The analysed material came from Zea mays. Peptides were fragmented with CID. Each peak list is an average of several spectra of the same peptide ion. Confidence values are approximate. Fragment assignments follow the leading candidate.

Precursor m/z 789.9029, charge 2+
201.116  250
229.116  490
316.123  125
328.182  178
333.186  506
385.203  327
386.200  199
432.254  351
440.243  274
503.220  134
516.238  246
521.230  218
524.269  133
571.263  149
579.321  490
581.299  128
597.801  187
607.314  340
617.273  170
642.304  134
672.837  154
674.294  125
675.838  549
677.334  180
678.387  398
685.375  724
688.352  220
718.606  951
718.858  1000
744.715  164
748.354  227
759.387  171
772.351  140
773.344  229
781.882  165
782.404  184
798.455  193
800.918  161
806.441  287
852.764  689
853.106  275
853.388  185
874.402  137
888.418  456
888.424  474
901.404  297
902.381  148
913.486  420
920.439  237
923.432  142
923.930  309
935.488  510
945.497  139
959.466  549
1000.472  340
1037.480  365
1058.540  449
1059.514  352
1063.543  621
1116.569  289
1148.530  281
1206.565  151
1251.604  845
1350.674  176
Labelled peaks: 229.116: b(2), 328.182: b(3), 333.186: y(2), 385.203: b(4), 432.254: y(3), 516.238: b(5), 579.321: y(4), 597.801: y(9)(2+), 675.838: y(11)(2+), 678.387: y(5), 773.344: b(7), 806.441: y(6), 901.404: b(8), 935.488: y(7), 1000.472: b(9), 1063.543: y(8), 1251.604: y(10), 1350.674: y(11)
Matches:
  DIVGMQEQVFVWK: confident, 99%
Explained intensity: 35%
Backbone bonds with an ion: 10 of 12